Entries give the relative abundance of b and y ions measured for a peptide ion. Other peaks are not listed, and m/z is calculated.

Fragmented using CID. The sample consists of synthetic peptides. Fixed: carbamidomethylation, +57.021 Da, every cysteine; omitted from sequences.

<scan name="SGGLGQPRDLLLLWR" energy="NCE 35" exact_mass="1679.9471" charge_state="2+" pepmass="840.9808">
<mzs>315.166 361.198 372.188 464.784 474.282 491.259 500.246 542.835 547.801 587.366 591.361 597.299 604.343 655.391 660.885 683.901 700.450 740.443 753.400 753.925 768.954 797.465 813.535 868.427 928.561 981.511 1094.595 1181.715 1207.679 1320.763 1366.795 1479.879 1506.843</mzs>
<intensities>2 8 3 4 11 2 4 1 5 13 14 1 5 5 5 8 9 5 11 4 13 9 100 77 17 6 20 2 38 45 2 6 37</intensities>
<assignment>"b4" "y2" "b5" "y7 2+" "y3" "b10 2+" "b6" "y8 2+" "b11 2+" "y4" "y9 2+" "b7" "b12 2+" "y10 2+" "b13 2+" "y11 2+" "y5" "y12 2+" "b8" "b14 2+" "y13 2+" "y14 2+" "y6" "b9" "y7" "b10" "b11" "y9" "b12" "b13" "y11" "y12" "b14"</assignment>
</scan>

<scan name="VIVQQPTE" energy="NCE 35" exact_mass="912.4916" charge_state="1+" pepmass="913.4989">
<mzs>312.228 346.161 440.287 474.219 568.345 602.278 665.398 701.346 766.446</mzs>
<intensities>2 9 11 16 100 14 5 13 12</intensities>
<assignment>"b3" "y3" "b4" "y4" "b5" "y5" "b6" "y6" "b7"</assignment>
</scan>

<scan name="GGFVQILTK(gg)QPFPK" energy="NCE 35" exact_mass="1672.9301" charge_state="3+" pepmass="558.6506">
<mzs>244.166 262.119 308.676 361.187 391.234 429.745 480.269 488.287 489.246 529.803 536.811 593.353 602.330 616.345 642.359 657.382 706.917 715.414 764.420 780.451 808.962 816.461 858.483 959.531 1058.599 1072.615</mzs>
<intensities>11 25 1 20 1 27 100 66 24 14 70 66 20 18 1 73 78 46 4 25 1 11 3 4 1 1</intensities>
<assignment>"y2" "b3" "y5 2+" "b4" "y3" "y6 2+" "y7 2+" "y4" "b5" "b9 2+" "y8 2+" "y9 2+" "b6" "y5" "b11 2+" "y10 2+" "y11 2+" "b7" "b13 2+" "y12 2+" "y13 2+" "b8" "y6" "y7" "b9" "y8"</assignment>
</scan>

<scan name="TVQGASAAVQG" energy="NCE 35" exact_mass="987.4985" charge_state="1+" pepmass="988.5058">
<mzs>457.241 532.273 544.273 615.310 660.331 686.347 785.415 788.390 913.474</mzs>
<intensities>11 3 2 11 7 42 100 15 68</intensities>
<assignment>"b5" "y6" "b6" "b7" "y8" "b8" "b9" "y9" "b10"</assignment>
</scan>

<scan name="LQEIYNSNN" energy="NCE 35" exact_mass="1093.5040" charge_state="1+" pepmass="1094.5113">
<mzs>371.193 448.179 484.277 611.242 647.340 724.326 761.383 848.415 853.369 962.458 981.427</mzs>
<intensities>14 15 19 78 54 44 69 62 32 100 5</intensities>
<assignment>"b3" "y4" "b4" "y5" "b5" "y6" "b6" "b7" "y7" "b8" "y8"</assignment>
</scan>

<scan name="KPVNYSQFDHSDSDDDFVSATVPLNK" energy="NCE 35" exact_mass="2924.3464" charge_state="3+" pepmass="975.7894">
<mzs>325.223 374.240 471.293 570.361 602.330 608.791 652.307 671.409 689.362 709.820 710.851 742.446 753.336 810.850 811.881 817.420 829.478 868.363 923.926 925.877 928.546 964.489 981.440 999.411 1048.945 1054.974 1075.615 1079.516 1092.461 1119.003 1127.980 1162.519 1178.504 1190.642 1216.575 1228.038 1244.051 1276.564 1301.072 1303.607 1305.668 1333.106 1350.607 1390.128 1399.133 1418.634 1420.695 1507.728 1620.693 1622.754 1709.786</mzs>
<intensities>4 1 63 6 3 3 5 9 2 15 1 9 4 9 11 4 43 21 8 19 19 12 2 17 70 3 19 14 16 13 18 5 27 11 4 100 2 2 8 1 9 6 9 7 15 1 4 7 2 4 5</intensities>
<assignment>"b3" "y3" "y4" "y5" "b5" "b10 2+" "b11 2+" "y6" "b6" "b12 2+" "y13 2+" "y7" "b13 2+" "b14 2+" "y15 2+" "b7" "y8" "b15 2+" "y17 2+" "b16 2+" "y9" "b8" "y18 2+" "b17 2+" "b18 2+" "y19 2+" "y10" "b9" "b19 2+" "y20 2+" "b20 2+" "y21 2+" "b21 2+" "y11" "b10" "b22 2+" "y22 2+" "b23 2+" "y23 2+" "b11" "y12" "b24 2+" "y24 2+" "b25 2+" "y25 2+" "b12" "y13" "y14" "b14" "y15" "y16"</assignment>
</scan>

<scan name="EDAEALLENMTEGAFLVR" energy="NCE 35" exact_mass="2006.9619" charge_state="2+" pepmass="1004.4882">
<mzs>316.114 387.271 445.157 516.194 534.340 605.377 629.278 662.398 742.362 746.895 782.414 791.441 846.935 871.404 882.453 892.489 939.967 985.447 1023.529 1116.488 1137.572 1217.535 1266.615 1346.578 1379.699 1403.599 1474.637 1492.783 1563.820 1621.705 1734.789 1833.858</mzs>
<intensities>3 41 3 6 93 22 23 100 36 2 3 56 3 38 3 67 2 12 29 36 85 24 98 29 72 14 50 22 12 33 15 22</intensities>
<assignment>"b3" "y3" "b4" "b5" "y4" "y5" "b6" "y6" "b7" "y13 2+" "y14 2+" "y7" "y15 2+" "b8" "y16 2+" "y8" "y17 2+" "b9" "y9" "b10" "y10" "b11" "y11" "b12" "y12" "b13" "b14" "y13" "y14" "b15" "b16" "b17"</assignment>
</scan>

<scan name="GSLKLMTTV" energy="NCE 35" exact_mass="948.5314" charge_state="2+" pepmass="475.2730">
<mzs>145.061 219.134 258.145 320.182 386.240 403.246 416.733 446.762 451.222 499.324 564.306 630.364 692.401 731.412 805.485 832.460</mzs>
<intensities>2 53 13 63 28 17 43 10 22 36 30 98 52 70 22 100</intensities>
<assignment>"b2" "y2" "b3" "y3" "b4" "y7 2+" "b8 2+" "y8 2+" "y4" "b5" "y5" "b6" "y6" "b7" "y7" "b8"</assignment>
</scan>

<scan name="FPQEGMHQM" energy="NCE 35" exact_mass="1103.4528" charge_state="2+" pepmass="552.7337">
<mzs>245.128 278.117 415.176 430.673 478.208 479.199 502.230 603.238 732.280 827.350 860.339</mzs>
<intensities>11 6 17 11 72 100 11 17 11 33 17</intensities>
<assignment>"b2" "y2" "y3" "y7 2+" "b8 2+" "y8 2+" "b4" "y5" "y6" "b7" "y7"</assignment>
</scan>

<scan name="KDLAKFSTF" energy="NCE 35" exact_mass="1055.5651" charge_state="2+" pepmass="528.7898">
<mzs>166.086 244.129 267.134 315.168 354.166 357.213 395.727 428.250 446.250 464.742 501.234 556.345 629.329 700.366 703.414 790.446 813.451 891.493 928.477</mzs>
<intensities>9 13 15 4 3 12 1 52 21 7 10 21 20 34 12 12 52 10 100</intensities>
<assignment>"y1" "b2" "y2" "y5 2+" "y3" "b3" "b7 2+" "b4" "b8 2+" "y8 2+" "y4" "b5" "y5" "y6" "b6" "b7" "y7" "b8" "y8"</assignment>
</scan>

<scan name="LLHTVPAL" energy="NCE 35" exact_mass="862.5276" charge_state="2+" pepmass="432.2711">
<mzs>132.102 203.139 300.192 331.205 364.234 366.724 375.729 399.260 465.282 564.350 637.367 661.403 732.440 750.451</mzs>
<intensities>17 7 100 9 7 29 2 3 3 93 1 9 89 2</intensities>
<assignment>"y1" "y2" "y3" "b6 2+" "b3" "b7 2+" "y7 2+" "y4" "b4" "b5" "y6" "b6" "b7" "y7"</assignment>
</scan>

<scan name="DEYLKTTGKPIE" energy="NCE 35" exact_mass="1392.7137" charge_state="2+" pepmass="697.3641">
<mzs>245.077 261.145 358.197 408.140 437.256 486.292 493.798 521.224 543.314 567.295 575.329 623.838 639.851 644.361 649.319 745.409 750.367 851.415 873.504 908.436 986.588 1036.531 1149.651 1246.668</mzs>
<intensities>39 4 79 100 8 10 7 38 28 9 66 21 60 34 7 90 28 20 72 14 25 93 6 3</intensities>
<assignment>"b2" "y2" "y3" "b3" "y8 2+" "y4" "y9 2+" "b4" "y5" "b10 2+" "y10 2+" "b11 2+" "y11 2+" "y6" "b5" "y7" "b6" "b7" "y8" "b8" "y9" "b9" "y10" "b11"</assignment>
</scan>

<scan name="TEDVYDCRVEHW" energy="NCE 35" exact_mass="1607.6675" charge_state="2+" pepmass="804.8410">
<mzs>231.098 342.156 346.124 443.703 445.193 471.199 570.267 582.748 608.256 632.282 634.267 689.796 702.796 723.283 726.368 754.317 886.399 1001.426 1039.415 1138.483 1164.489 1263.557 1267.526 1378.584 1404.585</mzs>
<intensities>2 18 20 4 9 4 4 7 4 42 2 38 100 12 5 5 51 26 7 13 31 3 53 5 4</intensities>
<assignment>"b2" "y2" "b3" "y6 2+" "b4" "y3" "y4" "y8 2+" "b5" "y9 2+" "b10 2+" "y10 2+" "b11 2+" "b6" "y5" "y11 2+" "y6" "y7" "b8" "b9" "y8" "y9" "b10" "y10" "b11"</assignment>
</scan>